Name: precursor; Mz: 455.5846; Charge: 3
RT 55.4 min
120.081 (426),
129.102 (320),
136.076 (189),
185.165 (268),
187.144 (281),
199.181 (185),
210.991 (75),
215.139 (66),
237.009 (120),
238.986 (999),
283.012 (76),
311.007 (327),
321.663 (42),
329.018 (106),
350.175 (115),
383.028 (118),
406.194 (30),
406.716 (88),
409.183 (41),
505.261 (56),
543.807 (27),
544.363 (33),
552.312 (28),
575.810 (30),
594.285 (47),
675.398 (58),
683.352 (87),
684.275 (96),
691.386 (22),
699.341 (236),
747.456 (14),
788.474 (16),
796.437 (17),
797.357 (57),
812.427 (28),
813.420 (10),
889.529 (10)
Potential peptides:
- TLM(+15.99)NTIMQLRK [0.90]
Mods: oxidation on M3
Precursor error: +0.3 ppm
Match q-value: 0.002
Precursor neutral mass: 1363.732 Da
Stretches of unproven order: T1-L2, M3-N4, Q8-K11
Labelled peaks: y1-H2O = 129.102, a2 = 187.144, b2 = 215.139, y9-CH4SO(2+) = 543.807, y4 = 544.363, y9(2+) = 575.810, y5 = 675.398, y6 = 788.474, y7 = 889.529

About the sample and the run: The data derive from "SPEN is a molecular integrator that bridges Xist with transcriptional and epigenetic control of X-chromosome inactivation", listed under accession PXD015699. Sample origin: Mus musculus. Nuclear extracts from 50 million cells, sonication and Benzonase digestion, overnight GFP-trap magnetic agarose immunoprecipitation, five washes. Conditions of this sample: material: nuclear extract; extract: GFP-trap immunoprecipitate. Digested with trypsin. Acquisition: HCD on Q Exactive HF-X.